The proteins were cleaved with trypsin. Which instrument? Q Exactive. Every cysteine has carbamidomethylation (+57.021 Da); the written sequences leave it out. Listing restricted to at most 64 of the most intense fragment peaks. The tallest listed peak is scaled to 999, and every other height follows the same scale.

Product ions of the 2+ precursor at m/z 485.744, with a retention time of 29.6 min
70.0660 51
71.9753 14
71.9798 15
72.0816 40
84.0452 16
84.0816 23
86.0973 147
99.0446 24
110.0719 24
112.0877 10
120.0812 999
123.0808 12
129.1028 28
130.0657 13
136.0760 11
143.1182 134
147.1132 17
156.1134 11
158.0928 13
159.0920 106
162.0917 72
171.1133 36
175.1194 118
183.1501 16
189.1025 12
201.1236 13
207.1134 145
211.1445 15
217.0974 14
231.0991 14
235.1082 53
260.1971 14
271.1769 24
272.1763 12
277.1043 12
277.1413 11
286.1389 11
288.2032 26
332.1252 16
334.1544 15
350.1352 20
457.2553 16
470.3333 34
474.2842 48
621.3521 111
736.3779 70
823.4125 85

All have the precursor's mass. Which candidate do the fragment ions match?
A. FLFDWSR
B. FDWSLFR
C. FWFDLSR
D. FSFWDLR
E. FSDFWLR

E, peptide FSDFWLR. Per candidate, the matched b and y ions number 2 for A, 2 for B, 3 for C, 5 for D and 8 for E.

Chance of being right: 99%
Explained peaks: 175.1194 y1 +R, 288.2032 y2 +L, 474.2842 y3 +W, 621.3521 y4 +F, 736.3779 y5 +D, 823.4125 y6 +S, 235.1082 b2 +FS, 350.1352 b3 +D, 158.0928 y1-NH3, 271.1769 y2-NH3, 457.2553 y3-NH3, 217.0974 b2-H2O, 332.1252 b3-H2O, 207.1134 a2, 334.1544 internal FW, 86.0973 imm(L/I), 112.0877 imm(R-NH3), 120.0812 imm(F), 159.0920 imm(W)